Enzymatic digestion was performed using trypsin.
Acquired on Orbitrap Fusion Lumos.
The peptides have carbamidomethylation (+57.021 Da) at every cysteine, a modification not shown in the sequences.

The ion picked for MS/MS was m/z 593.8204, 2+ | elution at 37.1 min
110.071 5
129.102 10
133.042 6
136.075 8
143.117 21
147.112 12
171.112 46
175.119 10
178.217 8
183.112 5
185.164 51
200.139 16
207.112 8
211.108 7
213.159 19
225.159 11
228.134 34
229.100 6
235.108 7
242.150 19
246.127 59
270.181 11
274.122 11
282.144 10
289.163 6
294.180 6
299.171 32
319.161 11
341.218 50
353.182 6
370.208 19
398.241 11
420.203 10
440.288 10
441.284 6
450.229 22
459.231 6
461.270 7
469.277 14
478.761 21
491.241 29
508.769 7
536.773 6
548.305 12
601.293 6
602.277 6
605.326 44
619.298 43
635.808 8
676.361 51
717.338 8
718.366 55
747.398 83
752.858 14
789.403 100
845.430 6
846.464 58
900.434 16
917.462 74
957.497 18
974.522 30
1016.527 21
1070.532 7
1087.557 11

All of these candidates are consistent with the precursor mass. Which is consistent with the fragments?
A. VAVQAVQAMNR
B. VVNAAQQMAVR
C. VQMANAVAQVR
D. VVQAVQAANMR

Final answer: A, VAVQAVQAMNR.

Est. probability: 0.99
Ions assigned: 175.119: y1 | 289.163: y2 | 420.203: y3 | 491.241: y4 | 619.298: y5 | 718.366: y6 | 789.403: y7 | 917.462: y8 | 459.231: y8²⁺ | 1016.527: y9 | 508.769: y9²⁺ | 1087.557: y10 | 171.112: b2 | 270.181: b3 | 398.241: b4 | 469.277: b5 | 602.277: y5-NH3 | 900.434: y8-NH3 | 1070.532: y10-NH3 | 143.117: a2 | 441.284: a5 | 299.171: int. AVQ | 370.208: int. AVQA
Likely interfering peptide: VIQVAAGSSNLK, 2+, precursor 593.84. Ions: 147.112: y1 | 213.159: b2 | 341.218: b3 | 440.288: b4 | 461.270: y4 | 548.305: y5 | 605.326: y6 | 676.361: y7 | 747.398: y8 | 846.464: y9 | 974.522: y10